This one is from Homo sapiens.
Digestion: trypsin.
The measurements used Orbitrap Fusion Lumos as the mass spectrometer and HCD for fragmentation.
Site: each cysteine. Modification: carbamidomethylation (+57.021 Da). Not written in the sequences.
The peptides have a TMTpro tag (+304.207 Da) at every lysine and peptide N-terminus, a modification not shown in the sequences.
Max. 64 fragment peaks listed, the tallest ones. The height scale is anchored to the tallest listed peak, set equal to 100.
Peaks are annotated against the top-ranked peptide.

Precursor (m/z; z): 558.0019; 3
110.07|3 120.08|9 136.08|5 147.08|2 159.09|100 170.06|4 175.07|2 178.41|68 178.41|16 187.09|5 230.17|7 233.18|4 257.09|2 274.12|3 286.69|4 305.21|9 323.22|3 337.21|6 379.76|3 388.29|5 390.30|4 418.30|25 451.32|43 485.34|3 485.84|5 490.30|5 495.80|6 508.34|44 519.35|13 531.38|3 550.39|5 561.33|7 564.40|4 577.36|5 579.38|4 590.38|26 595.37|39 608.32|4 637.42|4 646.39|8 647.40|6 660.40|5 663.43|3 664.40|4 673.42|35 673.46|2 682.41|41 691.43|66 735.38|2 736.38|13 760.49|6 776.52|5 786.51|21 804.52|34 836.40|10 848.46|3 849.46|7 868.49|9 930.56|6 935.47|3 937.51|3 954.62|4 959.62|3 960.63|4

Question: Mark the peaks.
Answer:
  451.32 y1 +K
  508.34 y2 +G
  595.37 y3 +S
  682.41 y4 +S
  868.49 y5 +W
  418.30 b1 +I
  519.35 b2 +T
  590.38 b3 +A
  691.43 b4 +T
  804.52 b5 +I
  577.36 y3-H2O
  664.40 y4-H2O
  673.42 b4-H2O
  786.51 b5-H2O
  390.30 a1
  663.43 a4
  776.52 a5
  147.08 internal SS-CO
  175.07 internal SS
  274.12 internal WS
  159.09 W immonium
  305.21 whole tag

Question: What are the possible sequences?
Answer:
#1 ITATIWSSGK - 0.99

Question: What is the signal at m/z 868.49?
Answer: m/z 868.49 is due to y5, that is, the last 5 residues (WSSGK), charge 1+.

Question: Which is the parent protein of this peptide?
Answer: TATA box-binding protein-like 1 (TBPL1, P62380), residues 56 to 65.

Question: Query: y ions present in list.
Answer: y1, y2, y3, y4 and y5.

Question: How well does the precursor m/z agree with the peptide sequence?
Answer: The theoretical value, m/z 558.0024, yields a relative error of -0.8 ppm.